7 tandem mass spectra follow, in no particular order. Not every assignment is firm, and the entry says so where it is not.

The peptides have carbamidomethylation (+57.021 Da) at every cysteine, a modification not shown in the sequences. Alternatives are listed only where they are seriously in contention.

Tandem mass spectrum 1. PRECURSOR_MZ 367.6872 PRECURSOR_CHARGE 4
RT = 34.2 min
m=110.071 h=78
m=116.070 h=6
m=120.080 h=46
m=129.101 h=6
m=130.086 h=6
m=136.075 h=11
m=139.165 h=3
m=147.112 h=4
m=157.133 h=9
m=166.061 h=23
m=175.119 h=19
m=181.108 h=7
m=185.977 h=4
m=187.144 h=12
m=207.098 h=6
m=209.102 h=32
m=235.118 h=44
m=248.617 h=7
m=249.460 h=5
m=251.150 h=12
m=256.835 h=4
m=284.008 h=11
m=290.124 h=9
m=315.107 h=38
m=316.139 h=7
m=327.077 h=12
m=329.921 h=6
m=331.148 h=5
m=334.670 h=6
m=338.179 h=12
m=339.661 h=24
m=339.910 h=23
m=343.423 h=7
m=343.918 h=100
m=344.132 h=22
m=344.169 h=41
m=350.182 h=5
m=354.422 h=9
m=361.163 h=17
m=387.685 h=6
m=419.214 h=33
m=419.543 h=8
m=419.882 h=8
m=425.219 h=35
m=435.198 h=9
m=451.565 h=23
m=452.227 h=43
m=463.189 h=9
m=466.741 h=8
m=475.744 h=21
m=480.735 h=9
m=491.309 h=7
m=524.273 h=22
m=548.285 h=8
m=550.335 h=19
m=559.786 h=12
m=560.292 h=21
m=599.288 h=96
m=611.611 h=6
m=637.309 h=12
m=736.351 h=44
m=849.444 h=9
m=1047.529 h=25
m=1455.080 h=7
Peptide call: NPHAPTIHFNYR selected as M+1, good
Monoisotopic mass: 1465.7215 Da | Bonds covered: 11 of 11 | Organism: Homo sapiens
Interpreted peaks: 175.119 y1, 338.179 y2, 452.227 y3, 599.288 y4, 736.351 y5, 849.444 y6, 425.219 y6++, 475.744 y7++, 1047.529 y8, 524.273 y8++, 559.786 y9++, 419.214 y10+++, 451.565 y11+++, 435.198 y3-NH3, 466.741 y7-H2O++, 331.148 b3-H2O, 181.108 internal HA-CO, 209.102 internal HA, 235.118 internal PH, 251.150 internal IH, 110.071 imm. H, 120.080 imm. F, 136.075 imm. Y, 560.292 y9++ 13C

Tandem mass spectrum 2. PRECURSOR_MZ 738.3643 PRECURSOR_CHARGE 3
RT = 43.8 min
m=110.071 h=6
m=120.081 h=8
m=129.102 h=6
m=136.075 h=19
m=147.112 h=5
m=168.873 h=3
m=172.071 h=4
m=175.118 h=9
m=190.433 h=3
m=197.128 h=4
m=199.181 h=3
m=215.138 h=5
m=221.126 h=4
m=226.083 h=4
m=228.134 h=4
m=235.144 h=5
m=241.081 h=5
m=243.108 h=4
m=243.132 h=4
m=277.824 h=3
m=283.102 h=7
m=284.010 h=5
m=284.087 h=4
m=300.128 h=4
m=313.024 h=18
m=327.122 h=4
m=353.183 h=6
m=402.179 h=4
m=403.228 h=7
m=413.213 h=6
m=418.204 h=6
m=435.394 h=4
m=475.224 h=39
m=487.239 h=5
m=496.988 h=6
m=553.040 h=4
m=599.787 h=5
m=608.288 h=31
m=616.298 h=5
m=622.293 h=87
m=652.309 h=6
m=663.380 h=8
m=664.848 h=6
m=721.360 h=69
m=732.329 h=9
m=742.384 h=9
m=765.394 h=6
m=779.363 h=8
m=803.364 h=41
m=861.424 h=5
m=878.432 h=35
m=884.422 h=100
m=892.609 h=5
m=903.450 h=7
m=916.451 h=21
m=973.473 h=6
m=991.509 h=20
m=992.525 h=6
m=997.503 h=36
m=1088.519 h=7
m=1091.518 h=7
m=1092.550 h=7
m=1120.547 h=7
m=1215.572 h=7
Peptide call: TFHTSSAAIGNQLYVFGGGER selected as M+1, good
Monoisotopic mass: 2211.0709 Da | Bonds covered: 11 of 20 | Organism: Homo sapiens
Interpreted peaks: 175.118 y1, 418.204 y4, 475.224 y5, 622.293 y6, 721.360 y7, 884.422 y8, 997.503 y9, 732.329 b7, 803.364 b8, 916.451 b9, 973.473 b10, 1215.572 b12, 608.288 b12++, 221.126 a2, 172.071 internal GN, 243.108 internal NQ, 300.128 internal GNQ, 413.213 internal IGNQ, 110.071 imm. H, 120.081 imm. F, 136.075 imm. Y

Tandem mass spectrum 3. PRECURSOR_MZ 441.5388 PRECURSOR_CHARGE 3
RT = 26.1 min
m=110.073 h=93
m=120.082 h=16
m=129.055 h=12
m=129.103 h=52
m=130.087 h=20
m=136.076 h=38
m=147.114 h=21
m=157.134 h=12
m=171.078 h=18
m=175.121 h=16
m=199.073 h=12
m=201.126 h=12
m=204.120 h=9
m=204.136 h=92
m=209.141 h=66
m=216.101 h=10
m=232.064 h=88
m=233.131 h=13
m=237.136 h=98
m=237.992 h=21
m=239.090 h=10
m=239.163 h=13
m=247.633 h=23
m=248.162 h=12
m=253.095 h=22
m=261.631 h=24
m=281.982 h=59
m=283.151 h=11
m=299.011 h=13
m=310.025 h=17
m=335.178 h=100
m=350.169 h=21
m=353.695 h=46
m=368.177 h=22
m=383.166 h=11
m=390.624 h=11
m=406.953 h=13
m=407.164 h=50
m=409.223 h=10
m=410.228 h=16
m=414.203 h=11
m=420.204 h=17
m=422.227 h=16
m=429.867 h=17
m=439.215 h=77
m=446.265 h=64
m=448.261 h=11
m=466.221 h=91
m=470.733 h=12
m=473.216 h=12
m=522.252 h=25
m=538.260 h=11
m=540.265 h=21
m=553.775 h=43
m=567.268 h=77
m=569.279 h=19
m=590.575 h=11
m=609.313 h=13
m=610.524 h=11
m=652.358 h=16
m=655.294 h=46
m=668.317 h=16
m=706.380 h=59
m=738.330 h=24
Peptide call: HVMATN(+0.98)TTMMGK, firm
Monoisotopic mass: 1321.5829 Da | Bonds covered: 10 of 11 | Organism: Homo sapiens
Interpreted peaks: 147.114 y1, 204.136 y2, 335.178 y3, 466.221 y4, 567.268 y5, 668.317 y6, 237.136 b2, 368.177 b3, 439.215 b4, 540.265 b5, 655.294 b6, 129.103 y1-H2O, 130.087 y1-NH3, 383.166 y7-H2O++, 350.169 b3-H2O, 522.252 b5-H2O, 261.631 b5-H2O++, 738.330 b7-H2O, 209.141 a2, 110.073 imm. H

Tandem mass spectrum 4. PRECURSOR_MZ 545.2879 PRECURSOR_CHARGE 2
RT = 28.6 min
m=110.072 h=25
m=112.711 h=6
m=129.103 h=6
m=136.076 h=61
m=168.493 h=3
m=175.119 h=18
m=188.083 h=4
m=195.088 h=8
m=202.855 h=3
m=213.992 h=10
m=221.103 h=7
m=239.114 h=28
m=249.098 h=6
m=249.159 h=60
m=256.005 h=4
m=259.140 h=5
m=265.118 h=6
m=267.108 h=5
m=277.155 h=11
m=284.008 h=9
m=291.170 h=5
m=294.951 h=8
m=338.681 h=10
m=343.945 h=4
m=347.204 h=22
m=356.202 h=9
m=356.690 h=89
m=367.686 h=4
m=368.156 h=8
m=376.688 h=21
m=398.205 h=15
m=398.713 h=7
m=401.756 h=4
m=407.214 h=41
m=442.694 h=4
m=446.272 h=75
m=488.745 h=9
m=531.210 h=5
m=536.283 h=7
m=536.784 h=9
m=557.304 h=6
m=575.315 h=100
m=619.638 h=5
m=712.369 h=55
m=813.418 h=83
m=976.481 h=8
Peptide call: LYTHQ(+0.98)VATR, firm
Monoisotopic mass: 1088.5615 Da | Bonds covered: 7 of 8 | Organism: Homo sapiens
Interpreted peaks: 175.119 y1, 347.204 y3, 446.272 y4, 575.315 y5, 712.369 y6, 356.690 y6++, 813.418 y7, 407.214 y7++, 976.481 y8, 488.745 y8++, 277.155 b2, 557.304 y5-H2O, 398.205 y7-H2O++, 249.159 a2, 536.283 parent-H2O++, 221.103 internal TH-H2O, 239.114 internal TH, 265.118 internal YT, 267.108 internal HQ(+0.98), 368.156 internal THQ(+0.98), 110.072 imm. H, 136.076 imm. Y

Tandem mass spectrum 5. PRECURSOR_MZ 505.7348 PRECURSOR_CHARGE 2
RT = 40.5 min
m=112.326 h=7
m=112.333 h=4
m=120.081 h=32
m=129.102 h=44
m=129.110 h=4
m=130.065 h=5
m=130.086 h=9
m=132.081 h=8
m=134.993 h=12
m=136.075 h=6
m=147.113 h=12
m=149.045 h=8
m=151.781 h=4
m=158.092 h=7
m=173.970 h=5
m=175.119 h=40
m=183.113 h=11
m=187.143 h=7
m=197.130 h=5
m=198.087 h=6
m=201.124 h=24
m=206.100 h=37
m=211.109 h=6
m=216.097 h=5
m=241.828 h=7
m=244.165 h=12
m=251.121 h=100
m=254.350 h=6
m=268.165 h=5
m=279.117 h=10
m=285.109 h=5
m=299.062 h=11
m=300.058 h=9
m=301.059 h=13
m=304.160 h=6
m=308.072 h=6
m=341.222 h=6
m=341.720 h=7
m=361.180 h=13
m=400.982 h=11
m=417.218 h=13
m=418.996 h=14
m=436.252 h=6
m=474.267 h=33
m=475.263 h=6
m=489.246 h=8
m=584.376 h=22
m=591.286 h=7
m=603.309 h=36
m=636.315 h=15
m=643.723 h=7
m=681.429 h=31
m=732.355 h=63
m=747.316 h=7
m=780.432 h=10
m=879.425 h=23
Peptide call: MFEELGQ(+0.98)R, firm
Monoisotopic mass: 1009.4539 Da | Bonds covered: 7 of 7 | Organism: Homo sapiens
Interpreted peaks: 175.119 y1, 304.160 y2, 361.180 y3, 474.267 y4, 603.309 y5, 732.355 y6, 879.425 y7, 279.117 b2, 158.092 y1-NH3, 251.121 a2, 120.081 imm. F

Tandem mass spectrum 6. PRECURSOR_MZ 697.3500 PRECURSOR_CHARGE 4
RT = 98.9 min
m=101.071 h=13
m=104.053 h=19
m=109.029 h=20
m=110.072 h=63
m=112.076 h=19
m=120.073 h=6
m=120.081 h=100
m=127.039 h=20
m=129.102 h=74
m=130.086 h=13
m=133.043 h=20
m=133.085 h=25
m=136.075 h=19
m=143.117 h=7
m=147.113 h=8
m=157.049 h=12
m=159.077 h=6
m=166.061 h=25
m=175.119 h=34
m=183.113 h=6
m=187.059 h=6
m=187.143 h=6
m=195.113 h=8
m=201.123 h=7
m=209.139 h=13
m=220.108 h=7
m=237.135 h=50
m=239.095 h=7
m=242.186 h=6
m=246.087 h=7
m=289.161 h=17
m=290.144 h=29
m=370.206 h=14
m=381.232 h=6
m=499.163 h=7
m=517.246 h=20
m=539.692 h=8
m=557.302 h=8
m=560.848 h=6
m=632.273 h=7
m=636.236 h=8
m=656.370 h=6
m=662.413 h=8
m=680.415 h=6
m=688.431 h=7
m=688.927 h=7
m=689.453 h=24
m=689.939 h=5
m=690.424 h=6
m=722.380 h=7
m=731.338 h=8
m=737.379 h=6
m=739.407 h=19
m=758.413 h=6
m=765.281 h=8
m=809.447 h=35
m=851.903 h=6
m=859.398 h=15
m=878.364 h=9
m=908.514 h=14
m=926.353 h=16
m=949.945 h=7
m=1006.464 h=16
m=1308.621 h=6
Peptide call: TGKAAQVTIQ(+0.98)SSGTFSSKFQVDNNNR, tentative; or TGKAAQVTIQSSGTFSSKFQVDNNNR selected as M+1, tentative
Organism: Homo sapiens
Interpreted peaks (first sequence): 175.119 y1, 289.161 y2, 517.246 y4, 632.273 y5, 731.338 y6, 859.398 y7, 1006.464 y8, 1308.621 y11, 159.077 b2, 557.302 b6, 656.370 b7, 739.407 b8-H2O, 370.206 b8-H2O++, 101.071 imm. Q, 120.081 imm. F

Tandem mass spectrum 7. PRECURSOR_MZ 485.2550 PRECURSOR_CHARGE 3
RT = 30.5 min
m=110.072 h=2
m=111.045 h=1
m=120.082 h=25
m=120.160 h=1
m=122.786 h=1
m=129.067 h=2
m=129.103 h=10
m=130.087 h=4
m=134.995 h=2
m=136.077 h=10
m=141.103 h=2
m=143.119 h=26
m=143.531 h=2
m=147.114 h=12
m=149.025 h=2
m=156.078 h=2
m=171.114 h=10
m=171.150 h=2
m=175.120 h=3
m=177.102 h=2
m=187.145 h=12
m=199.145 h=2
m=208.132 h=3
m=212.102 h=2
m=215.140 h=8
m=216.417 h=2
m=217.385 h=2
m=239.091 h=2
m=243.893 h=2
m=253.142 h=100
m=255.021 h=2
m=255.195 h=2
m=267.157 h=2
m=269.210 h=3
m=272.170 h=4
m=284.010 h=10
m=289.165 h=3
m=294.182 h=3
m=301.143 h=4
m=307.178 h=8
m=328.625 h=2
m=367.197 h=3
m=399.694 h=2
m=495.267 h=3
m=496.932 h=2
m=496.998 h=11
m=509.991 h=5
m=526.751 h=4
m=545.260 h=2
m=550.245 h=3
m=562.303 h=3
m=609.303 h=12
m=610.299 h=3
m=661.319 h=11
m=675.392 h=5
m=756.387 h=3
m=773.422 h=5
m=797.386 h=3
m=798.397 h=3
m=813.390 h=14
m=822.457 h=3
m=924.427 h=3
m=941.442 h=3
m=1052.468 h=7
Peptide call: AVTLQQGFNQGYK, firm
Monoisotopic mass: 1452.7361 Da | Bonds covered: 6 of 12 | Organism: Homo sapiens
Interpreted peaks: 147.114 y1, 367.197 y3, 609.303 y5, 813.390 y7, 941.442 y8, 171.114 b2, 129.103 y1-H2O, 130.087 y1-NH3, 924.427 y8-NH3, 1052.468 y9-NH3, 526.751 y9-NH3++, 143.119 a2, 120.082 imm. F, 136.077 imm. Y

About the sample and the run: Sample origin: Homo sapiens. Digestion protease: trypsin. MS2 fragmentation method: HCD.